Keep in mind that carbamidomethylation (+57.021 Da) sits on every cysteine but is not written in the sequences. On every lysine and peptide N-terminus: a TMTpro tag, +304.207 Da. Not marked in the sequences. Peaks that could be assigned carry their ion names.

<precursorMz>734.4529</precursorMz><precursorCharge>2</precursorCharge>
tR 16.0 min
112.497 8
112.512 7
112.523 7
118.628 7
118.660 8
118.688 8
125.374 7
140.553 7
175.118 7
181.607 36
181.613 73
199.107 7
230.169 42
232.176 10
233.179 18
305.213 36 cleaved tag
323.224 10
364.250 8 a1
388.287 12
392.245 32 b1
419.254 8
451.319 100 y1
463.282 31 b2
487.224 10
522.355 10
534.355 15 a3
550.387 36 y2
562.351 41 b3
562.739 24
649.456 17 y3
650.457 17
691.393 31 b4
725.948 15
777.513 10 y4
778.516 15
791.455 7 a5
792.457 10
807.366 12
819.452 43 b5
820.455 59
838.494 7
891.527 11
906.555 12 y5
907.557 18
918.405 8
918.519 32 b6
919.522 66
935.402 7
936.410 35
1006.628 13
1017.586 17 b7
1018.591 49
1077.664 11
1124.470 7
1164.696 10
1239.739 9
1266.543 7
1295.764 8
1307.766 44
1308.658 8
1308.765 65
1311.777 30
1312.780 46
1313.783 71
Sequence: SAVEQVVK - confident
Modified residues: only the fixed ones
Explained intensity: 32%
Backbone bonds with an ion: 7 of 7
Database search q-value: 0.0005
Species: Homo sapiens
Residues the ladder does not order: none

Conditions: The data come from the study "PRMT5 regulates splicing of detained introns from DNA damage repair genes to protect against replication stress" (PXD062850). The sample was prepared from Homo sapiens. Sample details: material: Merkel cell carcinoma cells. Protease used: trypsin. The measurements used Orbitrap Eclipse as the mass spectrometer and HCD for fragmentation.